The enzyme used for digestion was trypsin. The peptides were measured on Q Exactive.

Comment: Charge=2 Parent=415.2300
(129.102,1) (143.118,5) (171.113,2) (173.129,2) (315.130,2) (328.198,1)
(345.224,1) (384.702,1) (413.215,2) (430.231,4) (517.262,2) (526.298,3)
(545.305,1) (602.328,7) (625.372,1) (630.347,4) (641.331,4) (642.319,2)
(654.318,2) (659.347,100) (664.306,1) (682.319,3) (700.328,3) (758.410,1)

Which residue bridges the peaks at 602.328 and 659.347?
The gap comes to 57.019. The residue that fits is glycine (G), residue mass 57.021.

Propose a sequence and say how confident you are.
AVGGEALGR (0.99)

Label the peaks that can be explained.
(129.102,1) [none] (143.118,5) [a2] (171.113,2) [b2] (173.129,2) [none] (315.130,2) [int(GGEA)] (328.198,1) [y3-NH3]
(345.224,1) [y3] (384.702,1) [none] (413.215,2) [none] (430.231,4) [none] (517.262,2) [none] (526.298,3) [none]
(545.305,1) [y5] (602.328,7) [y6] (625.372,1) [none] (630.347,4) [none] (641.331,4) [y7-H2O] (642.319,2) [y7-NH3]
(654.318,2) [none] (659.347,100) [y7] (664.306,1) [none] (682.319,3) [none] (700.328,3) [none] (758.410,1) [y8]

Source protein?
Hemoglobin subunit delta (HBD, P02042), residues 23 to 31.

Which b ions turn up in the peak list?
b2.

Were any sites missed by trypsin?
No missed cleavages.

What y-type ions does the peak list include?
y3, y5, y6, y7 and y8.